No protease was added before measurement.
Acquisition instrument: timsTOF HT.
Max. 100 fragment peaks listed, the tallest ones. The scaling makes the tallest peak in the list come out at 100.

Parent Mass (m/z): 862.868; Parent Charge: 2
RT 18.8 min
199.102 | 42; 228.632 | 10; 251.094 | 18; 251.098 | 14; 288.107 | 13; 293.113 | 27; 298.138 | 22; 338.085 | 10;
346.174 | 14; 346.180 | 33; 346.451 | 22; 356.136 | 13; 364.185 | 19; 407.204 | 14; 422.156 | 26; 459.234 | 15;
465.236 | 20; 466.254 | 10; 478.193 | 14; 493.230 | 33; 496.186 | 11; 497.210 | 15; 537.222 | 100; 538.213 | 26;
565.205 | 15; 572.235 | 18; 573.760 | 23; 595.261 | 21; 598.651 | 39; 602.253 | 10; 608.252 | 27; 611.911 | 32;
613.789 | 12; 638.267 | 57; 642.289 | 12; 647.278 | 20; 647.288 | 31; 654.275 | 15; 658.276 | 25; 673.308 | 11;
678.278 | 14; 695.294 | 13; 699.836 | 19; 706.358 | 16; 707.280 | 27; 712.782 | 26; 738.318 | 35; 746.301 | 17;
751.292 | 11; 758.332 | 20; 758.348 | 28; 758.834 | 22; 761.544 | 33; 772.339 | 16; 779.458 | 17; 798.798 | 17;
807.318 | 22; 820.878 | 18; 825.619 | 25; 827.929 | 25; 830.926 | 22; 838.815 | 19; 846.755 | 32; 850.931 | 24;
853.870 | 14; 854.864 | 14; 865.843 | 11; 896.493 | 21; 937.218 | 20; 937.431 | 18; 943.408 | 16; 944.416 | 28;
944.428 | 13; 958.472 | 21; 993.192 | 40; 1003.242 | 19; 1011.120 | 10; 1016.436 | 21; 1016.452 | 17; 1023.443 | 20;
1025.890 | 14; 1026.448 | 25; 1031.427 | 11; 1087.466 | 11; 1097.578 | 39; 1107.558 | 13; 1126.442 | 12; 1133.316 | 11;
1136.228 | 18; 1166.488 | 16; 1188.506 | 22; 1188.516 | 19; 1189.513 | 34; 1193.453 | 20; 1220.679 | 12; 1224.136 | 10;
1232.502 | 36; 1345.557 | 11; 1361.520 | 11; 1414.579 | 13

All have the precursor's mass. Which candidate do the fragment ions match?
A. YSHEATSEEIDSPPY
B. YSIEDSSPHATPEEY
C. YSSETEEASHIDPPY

The answer is YSIEDSSPHATPEEY, option B. Matched b and y ion counts: 2 for A, 13 for B and 2 for C.

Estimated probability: 99%
Annotated peaks: 537.222 y4+, 638.267 y5+, 1232.502 y11+, 493.230 b4+, 293.113 y2-H2O+, 608.252 b5+, 422.156 y3-H2O+, 1016.436 b9+, 465.236 a4+, 364.185 b3+, 1188.516 b11+, 772.339 b14++, 943.408 y8+, 251.098 b2+, 346.174 b3-H2O+, 407.204 internal PHAT, 853.870 parent-H2O++, 695.294 b6+, 1087.466 b10+